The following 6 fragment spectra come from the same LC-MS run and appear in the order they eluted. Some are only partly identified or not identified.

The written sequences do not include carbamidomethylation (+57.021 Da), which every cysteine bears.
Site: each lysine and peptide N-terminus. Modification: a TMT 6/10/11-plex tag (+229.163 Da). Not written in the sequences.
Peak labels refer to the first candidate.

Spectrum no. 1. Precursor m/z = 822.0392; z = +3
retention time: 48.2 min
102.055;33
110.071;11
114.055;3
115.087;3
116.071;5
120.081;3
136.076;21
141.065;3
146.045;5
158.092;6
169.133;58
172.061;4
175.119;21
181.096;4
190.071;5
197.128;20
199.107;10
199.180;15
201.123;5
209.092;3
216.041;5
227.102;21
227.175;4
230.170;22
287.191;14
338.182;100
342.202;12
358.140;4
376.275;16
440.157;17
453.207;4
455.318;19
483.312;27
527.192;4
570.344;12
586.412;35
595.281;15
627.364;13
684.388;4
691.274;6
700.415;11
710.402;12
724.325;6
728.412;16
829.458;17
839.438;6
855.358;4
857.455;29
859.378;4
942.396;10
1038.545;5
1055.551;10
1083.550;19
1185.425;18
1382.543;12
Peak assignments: y1+ 175.12 | y2+ 338.18 | y3+ 453.21 | y5+ 595.28 | y6+ 724.33 | y7+ 855.36 | y8+ 942.40 | y9+ 1185.43 | y11++ 691.27 | b1+ 287.19 | b3+ 483.31 | b4+ 570.34 | b5+ 627.36 | b6+ 728.41 | b7+ 857.46 | b9+ 1083.55 | y1-NH3+ 158.09 | b6-H2O+ 710.40 | b7-H2O+ 839.44 | a3+ 455.32 | a6+ 700.42 | a7+ 829.46 | a9+ 1055.55 | int(PV-CO) 169.13 | int(PV) 197.13 | int(EP-CO) 199.11 | int(EP-H2O) 209.09 | int(EP) 227.10 | int(PVY[Phospho]) 440.16 | int(PVY[Phospho]S) 527.19 | imm. E 102.06 | imm. Y 136.08 | imm. Y(ph) 216.04 | whole tag 230.17
Possible peptides:
* GPVSGTEPEPVY[Phospho]SMEAADYR [very high, 99%]
Elemental formula: C101[13C]4H160N24[15N]O39PS; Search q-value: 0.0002

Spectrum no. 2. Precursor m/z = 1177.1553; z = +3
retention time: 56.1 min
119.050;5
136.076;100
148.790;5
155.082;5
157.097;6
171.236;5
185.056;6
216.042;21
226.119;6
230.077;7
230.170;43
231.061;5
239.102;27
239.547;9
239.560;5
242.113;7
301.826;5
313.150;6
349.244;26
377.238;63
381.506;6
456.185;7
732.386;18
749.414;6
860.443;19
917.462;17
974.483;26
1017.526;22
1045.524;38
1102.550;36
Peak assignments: y2+ 239.10 | b1+ 377.24 | b5+ 732.39 | b6+ 860.44 | b7+ 917.46 | b8+ 974.48 | b9+ 1045.52 | b10+ 1102.55 | a1+ 349.24 | a9+ 1017.53 | int(GP) 155.08 | int(AGP) 226.12 | int(DN) 230.08 | int(DD) 231.06 | int(PSG) 242.11 | int(PSQ) 313.15 | imm. Y 136.08 | imm. Y(ph) 216.04 | whole tag 230.17
Possible peptides:
* FPSGNQGGAGPSQGSGGGTGGSVY[Phospho]TEDNDDDLYG [very low, 20%]
* FPSGNQGGAGPSQGSGGGTGGS[Phospho]VYTEDNDDDLYG [very low, 10%]
* FPSGNQGGAGPS[Phospho]QGSGGGTGGSVYTEDNDDDLYG [very low, 10%]
* FPSGNQGGAGPSQGS[Phospho]GGGTGGSVYTEDNDDDLYG [very low, 5%]
Positional isomers that this scan does not fully resolve.

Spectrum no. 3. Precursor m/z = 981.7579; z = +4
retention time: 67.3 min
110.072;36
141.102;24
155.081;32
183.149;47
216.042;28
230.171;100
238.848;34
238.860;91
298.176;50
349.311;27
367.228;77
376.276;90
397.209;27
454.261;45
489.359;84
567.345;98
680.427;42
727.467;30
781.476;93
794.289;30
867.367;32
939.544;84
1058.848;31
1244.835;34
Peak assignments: y1+ 376.28 | y2+ 489.36 | y4+ 727.47 | y6+ 939.54 | b1+ 367.23 | b2+ 454.26 | b3+ 567.35 | b4+ 680.43 | b5+ 781.48 | int(PG) 155.08 | int(TPV) 298.18 | int(PGLE) 397.21 | imm. H 110.07 | whole tag 230.17
Possible peptides:
* HSLLTPVT[Phospho]PLSPPGLEEEDVNGYVMPDTHLK [low, 55%]
* HSLLTPVTPLS[Phospho]PPGLEEEDVNGYVMPDTHLK [very low, 30%]
* HSLLTPVTPLSPPGLEEEDVNGY[Phospho]VMPDTHLK [very low, 5%]
Positional isomers that this scan does not fully resolve.

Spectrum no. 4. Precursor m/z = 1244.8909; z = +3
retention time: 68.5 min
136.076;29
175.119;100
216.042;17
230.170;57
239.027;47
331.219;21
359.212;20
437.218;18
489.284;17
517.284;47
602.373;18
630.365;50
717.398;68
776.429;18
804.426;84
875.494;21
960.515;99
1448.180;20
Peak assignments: y1+ 175.12 | y2+ 331.22 | b1+ 359.21 | b3+ 517.28 | b4+ 630.37 | b5+ 717.40 | b6+ 804.43 | b8+ 960.52 | a3+ 489.28 | a4+ 602.37 | a6+ 776.43 | imm. Y 136.08 | imm. Y(ph) 216.04 | whole tag 230.17
Possible peptides:
* EGTLSSVGLSSVLGTEEEDEDEEYEY[Phospho]MNRR [very low, 25%]
* EGTLSSVGLSSVLGTEEEDEDEEY[Phospho]EYMNRR [very low, 25%]
* EGTLSSVGLS[Phospho]SVLGTEEEDEDEEYEYMNRR [very low, 15%]
* EGTLSSVGLSS[Phospho]VLGTEEEDEDEEYEYMNRR [very low, 10%]
Positional isomers that this scan does not fully resolve.

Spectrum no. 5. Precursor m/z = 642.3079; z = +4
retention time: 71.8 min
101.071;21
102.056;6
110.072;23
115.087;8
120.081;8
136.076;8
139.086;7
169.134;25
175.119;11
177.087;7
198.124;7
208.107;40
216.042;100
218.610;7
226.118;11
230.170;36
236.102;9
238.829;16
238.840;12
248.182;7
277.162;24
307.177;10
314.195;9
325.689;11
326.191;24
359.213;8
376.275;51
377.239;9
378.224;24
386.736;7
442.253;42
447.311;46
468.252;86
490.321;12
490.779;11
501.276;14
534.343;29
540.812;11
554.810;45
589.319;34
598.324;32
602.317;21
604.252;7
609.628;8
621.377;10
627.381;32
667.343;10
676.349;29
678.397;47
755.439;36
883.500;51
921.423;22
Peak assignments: y1+ 376.28 | y2+ 447.31 | y3+ 534.34 | y4+ 621.38 | y5+ 678.40 | y6+ 921.42 | b1+ 377.24 | b2+ 490.32 | b3+ 627.38 | b3++ 314.20 | b4+ 755.44 | b4++ 378.22 | b5+ 883.50 | b5++ 442.25 | b6++ 490.78 | b7++ 554.81 | b8++ 598.32 | b8-H2O++ 589.32 | b10-H3PO4++ 676.35 | int(QP-CO) 198.12 | int(QP) 226.12 | imm. Q 101.07 | imm. H 110.07 | imm. F 120.08 | imm. Y 136.08 | imm. Y(ph) 216.04 | whole tag 230.17
Possible peptides:
* FIHQQPQSSS[Phospho]PVY[Phospho]GSSAK [moderate, 70%]
* FIHQQPQSS[Phospho]SPVY[Phospho]GSSAK [very low, 15%]
* FIHQQPQS[Phospho]SSPVY[Phospho]GSSAK [very low, 15%]
Positional isomers that this scan does not fully resolve.

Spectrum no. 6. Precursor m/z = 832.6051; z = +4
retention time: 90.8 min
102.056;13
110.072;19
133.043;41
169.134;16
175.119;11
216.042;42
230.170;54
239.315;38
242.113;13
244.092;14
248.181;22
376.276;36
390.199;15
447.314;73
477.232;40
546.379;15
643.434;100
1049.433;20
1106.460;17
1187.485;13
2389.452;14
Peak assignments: y1+ 376.28 | y2+ 447.31 | y3+ 546.38 | y4+ 643.43 | b1+ 390.20 | b2+ 477.23 | b8+ 1049.43 | b9+ 1106.46 | int(PSG) 242.11 | int(EGG) 244.09 | imm. E 102.06 | imm. C(cam) 133.04 | whole tag 230.17
Possible peptides:
* CSPSGDSEGGEYCSILDCCPGS[Phospho]PVAK [moderate, 70%]
* CSPSGDSEGGEY[Phospho]CSILDCCPGSPVAK [very low, 15%]
* CSPSGDSEGGEYCS[Phospho]ILDCCPGSPVAK [very low, 5%]
Positional isomers that this scan does not fully resolve.

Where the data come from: Species sampled: Homo sapiens. The study examines tyrosine kinase signaling networks downstream of HER2 inhibition in HER2-positive breast cancer cells, using a HER2-targeting DARPin, to look for a common adaptive response program. Phosphotyrosine peptides were enriched and quantified label-free by LC-MS. Tryptic digestion, phosphotyrosine immunoprecipitation followed by IMAC enrichment; label-free LC-MS/MS on a Q Exactive. Recorded for this sample: material: epithelial cells; health: HER2-positive breast cancer; extract: phosphotyrosine immunoprecipitation and IMAC phosphopeptide enrichment. For digestion, trypsin was used. For these measurements the instrument was Q Exactive and fragmentation was done by HCD.